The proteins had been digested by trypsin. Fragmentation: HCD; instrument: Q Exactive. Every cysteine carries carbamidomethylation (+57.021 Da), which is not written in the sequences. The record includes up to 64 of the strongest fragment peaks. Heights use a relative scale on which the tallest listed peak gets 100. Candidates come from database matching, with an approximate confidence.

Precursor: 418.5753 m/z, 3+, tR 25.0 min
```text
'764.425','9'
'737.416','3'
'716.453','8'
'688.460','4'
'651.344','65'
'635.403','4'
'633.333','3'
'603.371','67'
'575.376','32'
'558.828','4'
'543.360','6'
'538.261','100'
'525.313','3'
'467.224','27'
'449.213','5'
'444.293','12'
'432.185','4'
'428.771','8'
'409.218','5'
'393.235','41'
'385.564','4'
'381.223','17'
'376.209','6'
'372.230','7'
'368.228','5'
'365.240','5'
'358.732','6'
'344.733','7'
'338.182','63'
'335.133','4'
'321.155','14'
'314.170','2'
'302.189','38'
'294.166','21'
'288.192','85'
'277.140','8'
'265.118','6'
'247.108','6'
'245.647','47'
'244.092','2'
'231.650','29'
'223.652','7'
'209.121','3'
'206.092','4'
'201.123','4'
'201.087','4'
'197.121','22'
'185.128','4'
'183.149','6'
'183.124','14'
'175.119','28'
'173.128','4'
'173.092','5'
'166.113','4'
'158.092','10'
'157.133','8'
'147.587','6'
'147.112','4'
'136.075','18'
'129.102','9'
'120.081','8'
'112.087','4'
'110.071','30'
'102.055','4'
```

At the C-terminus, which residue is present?
Arginine, written R.

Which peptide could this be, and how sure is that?
HRVPLLAEYR 0.99

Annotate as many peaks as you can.
175.119: y(1), 338.182: y(2), 467.224: y(3), 538.261: y(4), 651.344: y(5), 764.425: y(6), 558.828: y(9)(2+), 294.166: b(2), 147.587: b(2)(2+), 393.235: b(3), 197.121: b(3)(2+), 245.647: b(4)(2+), 603.371: b(5), 302.189: b(5)(2+), 716.453: b(6), 358.732: b(6)(2+), 158.092: y(1)-NH3, 321.155: y(2)-NH3, 449.213: y(3)-H2O, 633.333: y(5)-H2O, 277.140: b(2)-NH3, 376.209: b(3)-NH3, 365.240: a(3), 575.376: a(5), 688.460: a(6), 157.133: LA-CO internal, 173.092: AE-CO internal, 185.128: LA internal, 201.087: AE internal, 314.170: LAE internal, 102.055: imm(E), 110.071: imm(H), 112.087: imm(R-NH3), 136.075: imm(Y)